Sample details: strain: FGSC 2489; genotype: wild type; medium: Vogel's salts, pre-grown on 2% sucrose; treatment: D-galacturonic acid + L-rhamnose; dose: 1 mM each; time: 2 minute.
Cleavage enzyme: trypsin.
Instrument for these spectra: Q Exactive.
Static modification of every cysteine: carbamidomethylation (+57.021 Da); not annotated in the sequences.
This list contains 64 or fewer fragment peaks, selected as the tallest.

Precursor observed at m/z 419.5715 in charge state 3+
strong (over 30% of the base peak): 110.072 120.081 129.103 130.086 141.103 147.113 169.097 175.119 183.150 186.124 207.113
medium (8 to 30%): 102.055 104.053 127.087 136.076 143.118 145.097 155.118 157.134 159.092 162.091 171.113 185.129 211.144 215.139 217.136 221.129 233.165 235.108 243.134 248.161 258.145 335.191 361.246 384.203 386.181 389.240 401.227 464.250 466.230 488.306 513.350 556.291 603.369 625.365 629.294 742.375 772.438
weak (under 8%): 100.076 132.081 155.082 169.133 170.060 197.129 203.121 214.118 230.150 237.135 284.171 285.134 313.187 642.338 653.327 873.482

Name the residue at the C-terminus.
Lysine, written K.

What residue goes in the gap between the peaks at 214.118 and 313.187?
The observed gap, 99.069, agrees with the residue mass of valine (V), 99.068.

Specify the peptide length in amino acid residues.
11 residues.

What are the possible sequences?
NVVATFHVLEK
Confidence in the match: 99%

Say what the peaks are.
102.06: imm(E) | 110.07: imm(H) | 120.08: imm(F) | 129.10: y1-H2O | 130.09: y1-NH3 | 147.11: y1 | 186.12: a2 | 214.12: b2 | 258.15: y2-H2O | 313.19: b3 | 384.20: int(FHV) | 386.18: int(TFH) | 389.24: y3 | 464.25: y8-NH3^2 | 488.31: y4 | 625.37: y5 | 772.44: y6 | 873.48: y7